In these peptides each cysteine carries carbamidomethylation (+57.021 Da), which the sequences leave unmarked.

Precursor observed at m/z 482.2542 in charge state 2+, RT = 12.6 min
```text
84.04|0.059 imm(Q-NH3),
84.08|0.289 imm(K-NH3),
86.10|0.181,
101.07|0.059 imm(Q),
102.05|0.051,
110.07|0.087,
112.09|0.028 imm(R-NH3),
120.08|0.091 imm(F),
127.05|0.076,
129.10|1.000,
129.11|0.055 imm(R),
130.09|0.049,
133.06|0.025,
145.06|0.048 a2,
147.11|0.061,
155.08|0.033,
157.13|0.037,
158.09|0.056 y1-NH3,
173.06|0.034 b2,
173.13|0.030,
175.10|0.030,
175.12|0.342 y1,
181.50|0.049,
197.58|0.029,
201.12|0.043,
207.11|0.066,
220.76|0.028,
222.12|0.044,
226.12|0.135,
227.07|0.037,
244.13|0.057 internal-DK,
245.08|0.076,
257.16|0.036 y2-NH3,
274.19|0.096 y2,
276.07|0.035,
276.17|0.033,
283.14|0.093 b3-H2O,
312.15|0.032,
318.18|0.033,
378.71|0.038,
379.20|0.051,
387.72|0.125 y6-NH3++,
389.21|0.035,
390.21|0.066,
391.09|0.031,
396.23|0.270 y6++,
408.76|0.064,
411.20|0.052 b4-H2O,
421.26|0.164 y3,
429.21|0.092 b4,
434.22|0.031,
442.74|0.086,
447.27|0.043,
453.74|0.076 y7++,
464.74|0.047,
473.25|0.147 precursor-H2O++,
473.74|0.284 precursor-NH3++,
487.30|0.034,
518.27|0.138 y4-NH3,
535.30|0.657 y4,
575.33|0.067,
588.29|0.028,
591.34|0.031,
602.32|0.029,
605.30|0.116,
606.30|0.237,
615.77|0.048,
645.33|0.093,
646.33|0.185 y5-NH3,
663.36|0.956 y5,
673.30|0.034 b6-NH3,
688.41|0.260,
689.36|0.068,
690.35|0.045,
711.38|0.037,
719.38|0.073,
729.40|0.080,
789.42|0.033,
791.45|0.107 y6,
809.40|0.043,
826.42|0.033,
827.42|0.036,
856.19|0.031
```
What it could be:
  GDKQNFVR (near certain, 99%)
PTMs: none
Molecular formula: C41H66N14O13
Error: +0.5 ppm
Share of listed intensity explained: 52%
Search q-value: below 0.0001
Measured neutral mass: 962.494 Da

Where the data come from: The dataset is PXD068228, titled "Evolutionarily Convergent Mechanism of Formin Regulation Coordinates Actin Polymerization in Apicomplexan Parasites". Sample source (organism): Toxoplasma gondii ME49. Recorded for this sample: strain: ME49; extract: in-gel tryptic digest. The protease here was trypsin. Spectra were acquired on Orbitrap Eclipse.